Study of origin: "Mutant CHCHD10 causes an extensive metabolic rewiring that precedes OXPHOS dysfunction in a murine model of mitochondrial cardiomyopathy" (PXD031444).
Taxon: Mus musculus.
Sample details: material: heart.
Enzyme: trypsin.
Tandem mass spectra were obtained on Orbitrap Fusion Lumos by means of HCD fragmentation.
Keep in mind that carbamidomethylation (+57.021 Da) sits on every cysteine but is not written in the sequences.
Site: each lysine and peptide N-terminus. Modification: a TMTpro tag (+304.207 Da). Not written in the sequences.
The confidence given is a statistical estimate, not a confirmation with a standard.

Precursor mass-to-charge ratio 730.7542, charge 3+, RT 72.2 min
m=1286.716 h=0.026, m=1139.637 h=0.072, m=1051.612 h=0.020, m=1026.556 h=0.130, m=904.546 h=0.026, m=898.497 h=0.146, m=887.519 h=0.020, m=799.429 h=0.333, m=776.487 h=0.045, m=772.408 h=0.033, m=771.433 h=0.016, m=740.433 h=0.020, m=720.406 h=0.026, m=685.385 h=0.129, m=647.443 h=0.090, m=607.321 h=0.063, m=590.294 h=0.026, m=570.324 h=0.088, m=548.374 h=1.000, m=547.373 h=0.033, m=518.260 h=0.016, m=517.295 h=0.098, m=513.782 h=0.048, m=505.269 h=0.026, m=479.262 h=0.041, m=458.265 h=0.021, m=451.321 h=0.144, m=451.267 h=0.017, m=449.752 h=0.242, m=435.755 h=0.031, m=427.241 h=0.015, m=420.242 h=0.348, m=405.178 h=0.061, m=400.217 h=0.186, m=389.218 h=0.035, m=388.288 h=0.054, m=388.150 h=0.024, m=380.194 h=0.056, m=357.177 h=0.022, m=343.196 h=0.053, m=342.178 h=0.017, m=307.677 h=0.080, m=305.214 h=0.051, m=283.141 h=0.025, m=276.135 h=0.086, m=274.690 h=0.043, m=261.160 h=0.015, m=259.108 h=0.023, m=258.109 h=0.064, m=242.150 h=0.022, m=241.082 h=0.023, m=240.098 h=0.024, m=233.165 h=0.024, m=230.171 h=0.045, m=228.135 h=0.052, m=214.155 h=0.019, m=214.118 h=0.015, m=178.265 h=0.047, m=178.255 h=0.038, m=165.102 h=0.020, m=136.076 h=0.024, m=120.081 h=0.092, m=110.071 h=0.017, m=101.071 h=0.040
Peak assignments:
- 451.32: y1
- 548.37: y2
- 274.69: y2(2+)
- 647.44: y3
- 776.49: y4
- 904.55: y5
- 1051.61: y6
- 420.24: b1
- 517.30: b2
- 685.39: b4
- 799.43: b5
- 898.50: b6
- 1026.56: b7
- 1139.64: b8
- 1286.72: b9
- 887.52: y5-NH3
- 771.43: a5
- 214.12: int NV
- 214.16: int QL-CO
- 228.14: int VQ
- 233.17: int LF-CO
- 240.10: int QE-H2O
- 242.15: int QL
- 258.11: int QE
- 261.16: int LF
- 276.14: int FQ
- 283.14: int PAN
- 342.18: int NVQ
- 357.18: int QEV
- 380.19: int PPAN
- 389.22: int QLF
- 405.18: int FQE
- 479.26: int PPANV
- 518.26: int LFQE
- 607.32: int PPANVQ
- 101.07: immonium Q
- 120.08: immonium F
- 305.21: cleaved tag
ID: DPPANVQLFQEVPK
Confidence: 0.99
Could also be: nothing close
Protein match: Xanthine dehydrogenase/oxidase (Xdh, Q00519)
Taxon: Mus musculus
Observed mass: 2189.241 Da
Residues whose order the peaks leave open: P3-A4